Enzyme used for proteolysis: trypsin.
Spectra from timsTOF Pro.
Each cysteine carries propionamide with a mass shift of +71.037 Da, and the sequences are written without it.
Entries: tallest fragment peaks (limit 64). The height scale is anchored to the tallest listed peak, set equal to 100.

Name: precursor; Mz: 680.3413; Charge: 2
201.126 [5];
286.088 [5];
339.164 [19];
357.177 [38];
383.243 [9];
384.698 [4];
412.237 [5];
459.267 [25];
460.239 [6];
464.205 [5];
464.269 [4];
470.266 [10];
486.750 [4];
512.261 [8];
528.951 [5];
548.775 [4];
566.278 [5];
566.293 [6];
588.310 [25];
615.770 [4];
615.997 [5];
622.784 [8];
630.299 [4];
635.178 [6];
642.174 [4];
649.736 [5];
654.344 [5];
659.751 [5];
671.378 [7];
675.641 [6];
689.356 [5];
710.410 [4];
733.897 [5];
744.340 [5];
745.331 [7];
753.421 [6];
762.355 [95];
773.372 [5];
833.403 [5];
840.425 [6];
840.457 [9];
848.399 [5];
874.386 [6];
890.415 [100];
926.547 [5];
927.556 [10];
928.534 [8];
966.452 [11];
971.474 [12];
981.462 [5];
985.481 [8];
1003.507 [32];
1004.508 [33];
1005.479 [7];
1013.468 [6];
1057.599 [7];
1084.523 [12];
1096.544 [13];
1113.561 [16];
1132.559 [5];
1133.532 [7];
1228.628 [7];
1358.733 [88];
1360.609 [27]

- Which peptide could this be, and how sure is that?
    DLQLQCEANVR [secure, 99%]

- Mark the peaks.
  890.415 (y7); 762.355 (y6); 357.177 (b3); 1004.508 (y8 iso1); 1003.507 (y8); 459.267 (y4); 588.310 (y5); 339.164 (b3-H2O); 470.266 (b4); 985.481 (y8-H2O); 745.331 (y6-NH3); 744.340 (y6-H2O); 566.278 (y9^2); 201.126 (a2)